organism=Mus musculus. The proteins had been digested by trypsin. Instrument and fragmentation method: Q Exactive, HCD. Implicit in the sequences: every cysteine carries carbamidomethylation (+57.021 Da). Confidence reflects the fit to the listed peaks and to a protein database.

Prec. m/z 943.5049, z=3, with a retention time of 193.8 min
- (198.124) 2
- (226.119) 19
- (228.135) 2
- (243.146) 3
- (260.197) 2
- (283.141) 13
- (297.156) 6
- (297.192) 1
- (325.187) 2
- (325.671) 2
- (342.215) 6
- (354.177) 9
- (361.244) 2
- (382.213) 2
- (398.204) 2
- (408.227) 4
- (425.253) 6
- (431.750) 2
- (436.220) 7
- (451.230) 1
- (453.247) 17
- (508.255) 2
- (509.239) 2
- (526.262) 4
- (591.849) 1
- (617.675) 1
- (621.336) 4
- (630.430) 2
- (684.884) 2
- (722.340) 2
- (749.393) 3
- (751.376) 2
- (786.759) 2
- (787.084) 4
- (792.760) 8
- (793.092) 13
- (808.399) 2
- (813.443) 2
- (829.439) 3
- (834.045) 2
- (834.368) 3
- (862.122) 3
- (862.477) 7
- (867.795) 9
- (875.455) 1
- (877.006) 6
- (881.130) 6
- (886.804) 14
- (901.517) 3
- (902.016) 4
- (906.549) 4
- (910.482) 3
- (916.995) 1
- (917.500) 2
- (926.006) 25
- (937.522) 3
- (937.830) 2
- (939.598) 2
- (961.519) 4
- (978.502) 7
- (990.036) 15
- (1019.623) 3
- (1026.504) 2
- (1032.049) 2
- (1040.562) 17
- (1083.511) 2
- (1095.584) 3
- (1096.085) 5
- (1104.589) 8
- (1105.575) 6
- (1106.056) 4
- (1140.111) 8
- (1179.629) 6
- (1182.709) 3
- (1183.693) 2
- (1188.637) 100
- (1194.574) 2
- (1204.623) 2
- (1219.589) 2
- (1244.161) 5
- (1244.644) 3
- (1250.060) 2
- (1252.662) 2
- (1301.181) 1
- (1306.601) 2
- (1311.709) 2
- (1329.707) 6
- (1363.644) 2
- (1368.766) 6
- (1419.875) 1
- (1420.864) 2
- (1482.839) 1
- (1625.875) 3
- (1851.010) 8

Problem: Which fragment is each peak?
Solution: 260.197 [y2 +LK] | 361.244 [y3 +T] | 630.430 [y5 +RL] | 906.549 [y7 +FE] | 1019.623 [y8 +L] | 1182.709 [y9 +Y] | 591.849 [y9^2] | 1311.709 [y10 +E] | 1368.766 [y11 +G] | 684.884 [y11^2] | 1625.875 [y14 +GSL] | 813.443 [y14^2] | 1851.010 [y16 +PQ] | 926.006 [y16^2] | 961.519 [y17^2 +A] | 990.036 [y18^2 +G] | 1040.562 [y19^2 +T] | 1104.589 [y20^2 +Q] | 1140.111 [y21^2 +A] | 1188.637 [y22^2 +P] | 1252.662 [y23^2 +Q] | 1301.181 [y24^2 +P] | 867.795 [y24^3] | 1329.707 [y25^2 +G] | 886.804 [y25^3] | 910.482 [y26^3 +A] | 228.135 [b3 +VAG] | 325.187 [b4 +P] | 453.247 [b5 +Q] | 621.336 [b7 +PA] | 749.393 [b8 +Q] | 978.502 [b11 +TGA] | 916.995 [y16-18^2] | 917.500 [y16-17^2] | 1032.049 [y19-17^2] | 1095.584 [y20-18^2] | 1096.085 [y20-17^2] | 1179.629 [y22-18^2] | 1244.161 [y23-17^2] | 436.220 [b5-17] | 297.192 [a4] | 425.253 [a5] | 937.830 [parent-17^3] | 198.124 [int(PQ-28)] | 226.119 [int(PQ)] | 283.141 [int(GPQ)] | 297.156 [int(QPA)] | 354.177 [int(AGPQ)] | 398.204 [int(PAQT)] | 526.262 [int(PAQTGA)]

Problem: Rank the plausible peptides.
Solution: VAGPQPAQTGAPQGSLGEYLFERLTLK [0.99]